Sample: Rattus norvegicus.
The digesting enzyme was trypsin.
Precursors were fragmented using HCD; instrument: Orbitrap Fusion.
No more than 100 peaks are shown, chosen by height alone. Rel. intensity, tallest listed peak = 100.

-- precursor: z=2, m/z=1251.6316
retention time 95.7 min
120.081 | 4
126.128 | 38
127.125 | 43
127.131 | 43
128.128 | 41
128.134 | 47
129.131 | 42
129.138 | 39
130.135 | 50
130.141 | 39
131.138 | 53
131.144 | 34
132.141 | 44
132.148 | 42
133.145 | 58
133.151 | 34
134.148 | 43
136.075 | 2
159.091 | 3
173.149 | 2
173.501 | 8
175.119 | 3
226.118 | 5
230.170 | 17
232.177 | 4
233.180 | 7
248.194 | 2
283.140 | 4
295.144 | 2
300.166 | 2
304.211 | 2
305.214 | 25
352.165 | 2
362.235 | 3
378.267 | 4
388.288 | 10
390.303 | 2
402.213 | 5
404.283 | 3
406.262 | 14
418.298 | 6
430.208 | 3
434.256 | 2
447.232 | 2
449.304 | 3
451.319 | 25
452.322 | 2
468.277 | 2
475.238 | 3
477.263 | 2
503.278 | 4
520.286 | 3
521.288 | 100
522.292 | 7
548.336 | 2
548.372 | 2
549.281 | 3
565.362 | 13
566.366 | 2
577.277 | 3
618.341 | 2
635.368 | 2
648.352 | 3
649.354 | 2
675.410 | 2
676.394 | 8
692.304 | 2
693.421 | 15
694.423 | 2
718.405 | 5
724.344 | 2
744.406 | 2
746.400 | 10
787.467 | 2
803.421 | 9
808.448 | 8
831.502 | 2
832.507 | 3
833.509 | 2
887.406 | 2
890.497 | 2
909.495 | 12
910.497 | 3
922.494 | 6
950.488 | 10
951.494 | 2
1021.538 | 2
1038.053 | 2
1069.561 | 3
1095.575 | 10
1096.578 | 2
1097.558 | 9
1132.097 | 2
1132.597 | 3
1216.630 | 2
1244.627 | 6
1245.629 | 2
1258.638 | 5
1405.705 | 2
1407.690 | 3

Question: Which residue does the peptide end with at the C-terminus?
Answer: Lysine, written K.

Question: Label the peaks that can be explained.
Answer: imm F at 120.081, tag reporter at 126.128, tag reporter at 127.125, tag reporter at 127.131, tag reporter at 128.128, tag reporter at 128.134, tag reporter at 129.131, tag reporter at 129.138, tag reporter at 130.135, tag reporter at 130.141, tag reporter at 131.138, tag reporter at 131.144, tag reporter at 132.141, tag reporter at 132.148, tag reporter at 133.145, tag reporter at 133.151, tag reporter at 134.148, imm Y at 136.075, imm W at 159.091, internal PQ at 226.118, internal PQG at 283.140, internal FF at 295.144, cleaved tag at 305.214, internal GFF at 352.165, a1 at 378.267, b1 at 406.262, internal PQGF at 430.208, y1 at 451.319, y1 isotope at 452.322, b2-H2O at 503.278, b2 at 521.288, b2 isotope at 522.292, y2-NH3 at 548.336, y2 at 565.362, y2 isotope at 566.366, internal PQGFF at 577.277, b3 at 618.341, y3-H2O at 675.410, y3-NH3 at 676.394, y3 at 693.421, y3 isotope at 694.423, a4 at 718.405, internal PQGFFF at 724.344, b4 at 746.400, b5 at 803.421, y4 at 808.448, y5 at 909.495, y5 isotope at 910.497, a6 at 922.494, b6 at 950.488, b6 isotope at 951.494, a7 at 1069.561, y6 at 1095.575, y6 isotope at 1096.578, b7 at 1097.558, a8 at 1216.630, b8 at 1244.627, b8 isotope at 1245.629, y7 at 1258.638, y8 at 1405.705, b9 at 1407.690

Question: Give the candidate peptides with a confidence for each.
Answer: {"(tmtpro)-TDPQGFFFYWTDQNK(tmtpro)": "confident, 99%"}

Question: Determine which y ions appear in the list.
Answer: y1, y2, y3, y4, y5, y6, y7 and y8.

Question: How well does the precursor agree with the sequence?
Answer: Taking 1251.6329 as the calculated m/z, the error equals -1.0 ppm.

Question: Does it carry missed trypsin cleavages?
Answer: None present.